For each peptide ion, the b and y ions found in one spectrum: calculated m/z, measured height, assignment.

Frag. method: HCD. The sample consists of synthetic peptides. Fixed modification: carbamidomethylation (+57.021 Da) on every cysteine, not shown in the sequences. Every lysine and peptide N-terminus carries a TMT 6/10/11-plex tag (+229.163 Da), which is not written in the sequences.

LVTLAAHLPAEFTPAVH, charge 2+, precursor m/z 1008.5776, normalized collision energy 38
156.077;94 (y1)
255.145;21 (y2)
326.182;5 (y3)
343.254;29 (b1)
423.235;54 (y4)
442.323;20 (b2)
524.283;4 (y5)
524.839;26 (b8(2+))
543.370;23 (b3)
573.366;3 (b9(2+))
608.884;7 (b10(2+))
656.454;27 (b4)
673.406;20 (b11(2+))
727.492;56 (b5)
746.940;10 (b12(2+))
798.529;100 (b6)
845.990;3 (b14(2+))
935.588;65 (b7)
968.484;11 (y9)
1048.672;44 (b8)
1345.804;4 (b11)

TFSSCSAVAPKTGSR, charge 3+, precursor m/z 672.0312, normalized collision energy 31
175.119;36 (y1)
262.151;2 (y2)
319.172;8 (y3)
331.218;34 (b1)
389.243;2 (y5(2+))
420.220;13 (y4)
437.769;62 (y6(2+))
473.288;46 (y7(2+))
478.286;17 (b2)
522.822;23 (y8(2+))
558.340;16 (y9(2+))
565.318;19 (b3)
601.856;12 (y10(2+))
652.350;30 (b4)
681.872;10 (y11(2+))
725.388;13 (y12(2+))
768.904;38 (y13(2+))
797.937;15 (b11(2+))
812.381;14 (b5)
842.438;72 (y14(2+))
848.461;12 (b12(2+))
874.531;100 (y6)
876.971;12 (b13(2+))
899.413;26 (b6)
920.487;48 (b14(2+))
945.568;63 (y7)
970.450;88 (b7)
1044.636;24 (y8)
1069.519;35 (b8)
1115.673;10 (y9)
1140.556;30 (b9)
1202.705;8 (y10)

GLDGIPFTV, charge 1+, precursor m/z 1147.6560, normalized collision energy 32
219.134;2 (y2)
287.192;5 (b1)
366.202;1 (y3)
400.276;8 (b2)
463.255;8 (y4)
515.303;57 (b3)
572.324;85 (b4)
685.408;100 (b5)
782.461;5 (b6)
929.529;7 (b7)
1030.577;4 (b8)

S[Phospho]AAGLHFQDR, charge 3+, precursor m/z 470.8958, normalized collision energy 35
175.119;33 (y1)
290.146;5 (y2)
351.670;61 (y5(2+))
397.169;7 (b1)
408.212;3 (y6(2+))
418.204;26 (y3)
423.707;12 (b6(2+))
436.722;4 (y7(2+))
468.206;5 (b2)
472.241;2 (y8(2+))
539.243;8 (b3)
561.271;2 (b8(2+))
565.273;100 (y4)
596.264;27 (b4)
702.332;25 (y5)
709.348;25 (b5)
815.416;2 (y6)
872.437;3 (y7)

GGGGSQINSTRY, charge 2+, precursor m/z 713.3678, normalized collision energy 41
182.081;4 (y1)
287.192;10 (b1)
338.182;6 (y2)
344.213;5 (b2)
401.235;8 (b3)
439.230;8 (y3)
458.256;20 (b4)
526.262;8 (y4)
545.288;33 (b5)
622.831;6 (b11(2+))
640.305;7 (y5)
673.347;100 (b6)
753.389;5 (y6)
786.431;24 (b7)
881.448;5 (y7)
900.474;20 (b8)
968.480;3 (y8)
987.506;5 (b9)
1025.501;3 (y9)
1082.522;3 (y10)
1088.553;12 (b10)
1139.544;6 (y11)

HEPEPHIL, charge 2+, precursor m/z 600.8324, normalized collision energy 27
245.186;3 (y2)
367.229;2 (b1)
382.245;2 (y3)
410.214;5 (b5(2+))
478.743;100 (b6(2+))
479.298;13 (y4)
496.272;10 (b2)
535.285;49 (b7(2+))
705.393;4 (y6)
722.367;27 (b4)
819.420;2 (b5)
956.479;3 (b6)

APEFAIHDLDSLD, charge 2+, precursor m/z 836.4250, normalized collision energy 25
301.207;17 (b1)
498.279;16 (b7(2+))
527.303;4 (b3)
555.793;51 (b8(2+))
562.272;2 (y5)
612.335;42 (b9(2+))
669.848;100 (b10(2+))
674.371;3 (b4)
677.299;1 (y6)
713.364;80 (b11(2+))
745.408;12 (b5)
769.906;40 (b12(2+))
814.358;22 (y7)
858.492;34 (b6)
927.442;3 (y8)
995.551;11 (b7)
1110.578;4 (b8)
1145.547;2 (y10)
1371.643;6 (y12)

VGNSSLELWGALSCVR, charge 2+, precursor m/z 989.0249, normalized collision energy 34
175.119;63 (y1)
274.187;11 (y2)
329.239;100 (b1)
386.260;28 (b2)
434.218;11 (y3)
500.303;34 (b3)
521.250;21 (y4)
587.335;28 (b4)
634.334;16 (y5)
674.367;25 (b5)
705.371;10 (y6)
762.393;48 (y7)
787.451;25 (b6)
916.494;72 (b7)
948.472;42 (y8)
1029.578;54 (b8)
1061.556;36 (y9)
1190.599;16 (y10)
1215.657;16 (b9)
1272.679;9 (b10)
1303.683;9 (y11)
1343.716;11 (b11)
1390.715;10 (y12)
1456.800;7 (b12)
1477.747;9 (y13)
1591.790;4 (y14)
1648.811;21 (y15)